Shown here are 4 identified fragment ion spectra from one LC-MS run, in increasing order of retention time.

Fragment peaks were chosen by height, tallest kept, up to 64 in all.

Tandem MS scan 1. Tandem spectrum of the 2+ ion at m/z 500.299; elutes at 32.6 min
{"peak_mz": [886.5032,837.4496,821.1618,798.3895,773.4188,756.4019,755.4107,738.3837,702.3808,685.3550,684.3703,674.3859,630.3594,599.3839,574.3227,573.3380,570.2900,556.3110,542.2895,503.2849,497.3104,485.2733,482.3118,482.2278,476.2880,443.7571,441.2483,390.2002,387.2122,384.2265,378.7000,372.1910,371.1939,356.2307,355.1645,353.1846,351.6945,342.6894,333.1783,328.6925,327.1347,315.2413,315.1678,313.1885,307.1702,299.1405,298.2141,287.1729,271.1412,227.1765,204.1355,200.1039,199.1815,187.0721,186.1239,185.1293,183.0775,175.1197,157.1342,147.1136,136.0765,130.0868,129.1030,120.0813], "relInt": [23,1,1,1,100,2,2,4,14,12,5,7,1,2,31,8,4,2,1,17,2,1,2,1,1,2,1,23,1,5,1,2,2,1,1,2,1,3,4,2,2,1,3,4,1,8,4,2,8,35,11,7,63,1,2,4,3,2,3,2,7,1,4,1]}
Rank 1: ILAQALGEGK, 99%
Modified residues: none | Theoretical neutral mass: 998.5760 Da | Cleavages seen: 9 of 9
Peaks accounted for:
  147.1136 y1
  204.1355 y2
  333.1783 y3
  390.2002 y4
  503.2849 y5
  574.3227 y6
  702.3808 y7
  351.6945 y7++
  773.4188 y8
  387.2122 y8++
  886.5032 y9
  443.7571 y9++
  227.1765 b2
  298.2141 b3
  497.3104 b5
  129.1030 y1-H2O
  130.0868 y1-NH3
  186.1239 y2-H2O
  315.1678 y3-H2O
  372.1910 y4-H2O
  485.2733 y5-H2O
  556.3110 y6-H2O
  684.3703 y7-H2O
  685.3550 y7-NH3
  342.6894 y7-H2O++
  755.4107 y8-H2O
  378.7000 y8-NH3++
  199.1815 a2
  157.1342 int LA-CO
  185.1293 int LA
  187.0721 int GE
  200.1039 int AQ
  271.1412 int AQA
  313.1885 int LAQ
  371.1939 int ALGE
  384.2265 int LAQA

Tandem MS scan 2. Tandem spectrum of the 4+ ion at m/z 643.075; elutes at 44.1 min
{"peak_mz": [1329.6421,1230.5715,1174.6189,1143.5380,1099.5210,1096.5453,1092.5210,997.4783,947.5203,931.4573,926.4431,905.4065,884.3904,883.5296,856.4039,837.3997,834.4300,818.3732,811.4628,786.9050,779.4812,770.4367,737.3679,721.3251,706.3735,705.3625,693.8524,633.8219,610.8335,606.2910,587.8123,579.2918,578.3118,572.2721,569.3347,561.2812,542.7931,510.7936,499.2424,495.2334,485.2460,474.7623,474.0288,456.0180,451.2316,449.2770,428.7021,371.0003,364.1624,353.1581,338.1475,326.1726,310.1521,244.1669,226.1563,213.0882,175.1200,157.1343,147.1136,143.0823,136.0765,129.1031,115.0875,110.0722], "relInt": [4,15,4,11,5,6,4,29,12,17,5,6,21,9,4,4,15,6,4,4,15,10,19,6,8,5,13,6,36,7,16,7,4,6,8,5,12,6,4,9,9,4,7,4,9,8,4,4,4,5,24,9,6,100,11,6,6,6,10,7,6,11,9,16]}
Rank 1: AASQHPEYLVSPDPEHLEPIDPK, 99%
Modified residues: none | Theoretical neutral mass: 2568.2496 Da | Cleavages seen: 13 of 22
Peaks accounted for:
  147.1136 y1
  244.1669 y2
  569.3347 y5
  811.4628 y7
  474.7623 y8++
  1174.6189 y10
  587.8123 y10++
  693.8524 y12++
  737.3679 y13++
  786.9050 y14++
  143.0823 b2
  495.2334 b5
  721.3251 b7
  884.3904 b8
  997.4783 b9
  499.2424 b9++
  1096.5453 b10
  129.1031 y1-H2O
  226.1563 y2-H2O
  579.2918 y10-NH3++
  115.0875 a2
  856.4039 a8
  213.0882 int PD
  326.1726 int PID
  353.1581 int SQH
  364.1624 int HPE
  606.2910 int PEHLE
  110.0722 imm(H)
  136.0765 imm(Y)

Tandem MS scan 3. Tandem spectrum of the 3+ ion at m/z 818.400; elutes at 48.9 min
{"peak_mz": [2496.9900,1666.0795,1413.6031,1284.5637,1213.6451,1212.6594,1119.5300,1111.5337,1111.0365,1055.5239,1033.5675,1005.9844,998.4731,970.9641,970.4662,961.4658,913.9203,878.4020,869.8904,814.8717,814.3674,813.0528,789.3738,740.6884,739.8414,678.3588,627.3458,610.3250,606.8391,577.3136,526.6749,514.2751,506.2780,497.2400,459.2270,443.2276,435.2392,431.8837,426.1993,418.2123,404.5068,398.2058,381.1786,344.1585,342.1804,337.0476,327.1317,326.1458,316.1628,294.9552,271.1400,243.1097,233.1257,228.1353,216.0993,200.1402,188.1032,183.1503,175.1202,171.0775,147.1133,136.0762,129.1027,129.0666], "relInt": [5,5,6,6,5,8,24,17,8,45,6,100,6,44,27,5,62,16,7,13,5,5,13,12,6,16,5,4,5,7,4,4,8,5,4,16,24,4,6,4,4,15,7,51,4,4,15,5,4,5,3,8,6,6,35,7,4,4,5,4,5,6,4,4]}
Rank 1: TNQVAIAQTLEC(+57.02)KESGRQFC(+57.02)I, 90%
Modified residues: carbamidomethylation on C12 and carbamidomethylation on C20 | Theoretical neutral mass: 2452.1839 Da | Cleavages seen: 9 of 20
Peaks accounted for:
  1284.5637 y10
  1413.6031 y11
  814.3674 y13++
  878.4020 y14++
  913.9203 y15++
  970.4662 y16++
  1005.9844 y17++
  1055.5239 y18++
  1119.5300 y19++
  216.0993 b2
  344.1585 b3
  443.2276 b4
  627.3458 b6
  869.8904 y14-NH3++
  961.4658 y16-H2O++
  1111.0365 y19-NH3++
  326.1458 b3-H2O
  327.1317 b3-NH3
  426.1993 b4-NH3
  497.2400 b5-NH3
  610.3250 b6-NH3
  188.1032 a2
  316.1628 a3
  243.1097 int NQ
  970.9641 y16++ 13C
  1111.5337 y19-NH3++ 13C

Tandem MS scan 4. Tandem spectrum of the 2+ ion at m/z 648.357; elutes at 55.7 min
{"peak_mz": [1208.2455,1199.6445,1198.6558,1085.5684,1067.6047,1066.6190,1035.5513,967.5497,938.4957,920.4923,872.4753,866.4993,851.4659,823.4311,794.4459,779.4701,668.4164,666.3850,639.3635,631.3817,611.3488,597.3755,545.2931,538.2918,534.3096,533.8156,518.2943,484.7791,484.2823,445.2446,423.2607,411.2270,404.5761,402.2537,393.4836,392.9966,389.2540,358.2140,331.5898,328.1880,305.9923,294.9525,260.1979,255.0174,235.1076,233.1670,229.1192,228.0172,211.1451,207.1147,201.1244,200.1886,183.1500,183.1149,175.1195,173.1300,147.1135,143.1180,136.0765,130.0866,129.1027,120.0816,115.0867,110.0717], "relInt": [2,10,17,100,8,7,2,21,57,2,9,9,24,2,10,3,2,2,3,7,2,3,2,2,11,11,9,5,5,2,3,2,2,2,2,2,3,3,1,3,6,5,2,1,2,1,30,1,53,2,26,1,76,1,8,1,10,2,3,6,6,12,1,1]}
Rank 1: PLFSGYIETLR, 99%
Modified residues: none | Theoretical neutral mass: 1294.6921 Da | Cleavages seen: 9 of 10
Peaks accounted for:
  175.1195 y1
  389.2540 y3
  518.2943 y4
  631.3817 y5
  794.4459 y6
  851.4659 y7
  938.4957 y8
  1085.5684 y9
  1198.6558 y10
  211.1451 b2
  358.2140 b3
  445.2446 b4
  920.4923 y8-H2O
  183.1500 a2
  207.1147 int FS-CO
  235.1076 int FS
  120.0816 imm(F)
  136.0765 imm(Y)

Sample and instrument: Sampled organism(s): Homo sapiens. Ion dissociation was performed by HCD.